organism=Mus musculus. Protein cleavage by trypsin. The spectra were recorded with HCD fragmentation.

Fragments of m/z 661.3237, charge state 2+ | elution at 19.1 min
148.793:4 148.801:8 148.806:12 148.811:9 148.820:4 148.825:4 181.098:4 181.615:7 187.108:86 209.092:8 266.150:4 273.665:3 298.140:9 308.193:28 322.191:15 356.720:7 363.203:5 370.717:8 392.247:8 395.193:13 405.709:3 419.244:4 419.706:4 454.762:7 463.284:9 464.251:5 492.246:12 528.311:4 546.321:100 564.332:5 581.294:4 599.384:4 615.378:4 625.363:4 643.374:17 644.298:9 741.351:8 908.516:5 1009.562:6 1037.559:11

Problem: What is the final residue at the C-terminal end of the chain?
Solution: Alanine, i.e. A.

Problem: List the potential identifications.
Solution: [TMTpro]-SAT[Phospho]PPPAEPA - confident

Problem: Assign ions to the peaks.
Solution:
- 187.108: y2
- 581.294: y6
- 392.247: b1
- 463.284: b2
- 644.298: b3
- 741.351: b4
- 298.140: y3-H2O
- 546.321: b3-H3PO4
- 643.374: b4-H3PO4
- 908.516: b7-H3PO4
- 1037.559: b8-H3PO4
- 266.150: internal-PPA
- 363.203: internal-PPPA
- 395.193: internal-PPAE
- 492.246: internal-PPPAE

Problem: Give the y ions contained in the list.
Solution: y2 and y6.

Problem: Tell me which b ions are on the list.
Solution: b1, b2, b3 and b4.